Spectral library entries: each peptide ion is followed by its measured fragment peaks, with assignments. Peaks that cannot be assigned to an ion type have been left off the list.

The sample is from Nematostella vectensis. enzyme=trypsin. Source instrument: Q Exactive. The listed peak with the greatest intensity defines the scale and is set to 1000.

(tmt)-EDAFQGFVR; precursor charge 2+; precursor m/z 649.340
101.071 / 72 (immonium Q),
102.055 / 201 (immonium E),
112.087 / 111 (immonium R-NH3),
120.080 / 835 (immonium F),
158.092 / 162 (y1-NH3),
175.119 / 1000 (y1),
230.169 / 616 (intact tag),
257.159 / 175 (y2-NH3),
331.217 / 100 (a1),
359.212 / 111 (b1),
474.238 / 449 (b2),
478.276 / 75 (y4),
545.276 / 239 (b3),
692.343 / 227 (b4),
753.399 / 70 (y6),
820.401 / 187 (b5),
824.438 / 569 (y7),
877.420 / 512 (b6),
939.466 / 212 (y8),
996.494 / 128 (a7),
1024.490 / 336 (b7)
How sure: 99%

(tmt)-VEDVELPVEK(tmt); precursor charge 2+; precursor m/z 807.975
102.055 / 34 (immonium E),
201.123 / 30 (int(VE-CO)),
225.123 / 37 (int(EL-H2O)),
229.118 / 33 (int(VE)),
230.170 / 905 (intact tag),
243.133 / 49 (int(EL)),
301.243 / 181 (a1),
326.170 / 33 (int(PVE)),
329.238 / 250 (b1),
344.145 / 43 (int(EDV)),
376.275 / 422 (y1),
430.286 / 45 (a2),
458.281 / 156 (b2),
505.317 / 212 (y2),
573.307 / 744 (b3),
604.388 / 31 (y3),
672.376 / 211 (b4),
701.438 / 1000 (y4),
773.423 / 89 (a5),
798.964 / 56 (p-H2O 2+),
801.417 / 743 (b5),
814.522 / 269 (y5),
886.504 / 72 (a6),
914.501 / 571 (b6),
925.554 / 36 (y6-H2O),
926.536 / 33 (y6-NH3),
943.565 / 148 (y6),
1011.551 / 50 (b7),
1042.632 / 251 (y7),
1110.620 / 54 (b8),
1157.656 / 68 (y8),
1239.666 / 81 (b9),
1286.706 / 183 (y9)
How sure: 99%

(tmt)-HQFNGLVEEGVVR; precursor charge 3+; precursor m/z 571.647
101.071 / 143 (immonium Q),
102.055 / 41 (immonium E),
110.071 / 74 (immonium H),
120.080 / 327 (immonium F),
158.092 / 39 (y1-NH3),
172.071 / 51 (int(NG)),
175.118 / 316 (y1),
201.123 / 76 (int(VE-CO)),
229.117 / 65 (int(VE)),
230.169 / 170 (intact tag),
257.160 / 131 (y2-NH3),
262.118 / 20 (int(FN)),
274.186 / 80 (y2),
285.154 / 20 (int(NGL)),
298.102 / 20 (int(EEG-H2O)),
316.113 / 36 (int(EEG)),
319.139 / 45 (int(FNG)),
339.233 / 54 (a1),
367.228 / 434 (b1),
373.254 / 27 (y3),
398.207 / 24 (b5-H2O 2+),
413.249 / 24 (y4-NH3),
415.180 / 43 (int(VEEG)),
430.276 / 307 (y4),
467.291 / 114 (a2),
495.286 / 633 (b2),
541.308 / 37 (y5-H2O),
559.317 / 266 (y5),
614.358 / 207 (a3),
642.353 / 177 (b3),
670.349 / 82 (y6-H2O),
688.359 / 439 (y6),
711.375 / 53 (b11-H2O 2+),
728.401 / 63 (a4),
738.386 / 40 (b4-H2O),
756.396 / 308 (b4),
785.421 / 46 (a5),
787.427 / 382 (y7),
795.408 / 19 (b5-H2O),
796.391 / 154 (b5-NH3),
813.417 / 1000 (b5),
898.506 / 113 (a6),
909.475 / 60 (b6-NH3),
926.502 / 94 (b6),
957.532 / 101 (y9),
1071.575 / 49 (y10)
How sure: 99%